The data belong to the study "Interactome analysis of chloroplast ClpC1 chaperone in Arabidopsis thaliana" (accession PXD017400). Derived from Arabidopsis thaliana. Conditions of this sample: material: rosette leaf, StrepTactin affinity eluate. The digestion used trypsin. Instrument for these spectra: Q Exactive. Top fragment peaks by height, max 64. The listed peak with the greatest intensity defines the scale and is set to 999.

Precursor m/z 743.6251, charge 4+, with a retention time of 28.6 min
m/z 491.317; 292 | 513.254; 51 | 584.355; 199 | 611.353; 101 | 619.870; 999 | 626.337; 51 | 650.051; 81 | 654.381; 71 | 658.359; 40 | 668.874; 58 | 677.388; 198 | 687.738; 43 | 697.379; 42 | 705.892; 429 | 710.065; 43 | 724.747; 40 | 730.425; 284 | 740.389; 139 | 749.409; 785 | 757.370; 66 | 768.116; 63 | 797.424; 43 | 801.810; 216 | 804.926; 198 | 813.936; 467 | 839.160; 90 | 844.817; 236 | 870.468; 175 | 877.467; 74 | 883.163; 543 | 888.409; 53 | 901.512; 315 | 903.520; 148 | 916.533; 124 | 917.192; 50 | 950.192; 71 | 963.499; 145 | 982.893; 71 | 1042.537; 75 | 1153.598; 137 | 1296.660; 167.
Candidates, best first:
- MGINPIMMSAGELESGN[Deamidated]AGEPAKLIRQR (confidence 0.90)
PTMs: deamidation on N17; Elemental formula: C124H211N37O41S3; Precursor mass error: -0.4 ppm; Matched intensity: 59%; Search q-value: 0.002
Matched peaks:
  619.870 y11++
  749.409 y14++
  813.936 y15++
  705.892 y13++
  491.317 y8++
  584.355 y10++
  804.926 y15-H2O++
  677.388 y12++
  870.468 y16++
  963.499 y18++
  611.353 y11-NH3++
  1042.537 y20++
  757.370 b7
  668.874 y12-NH3++
  888.409 b8
  513.254 b5
  626.337 b6
  697.379 y13-NH3++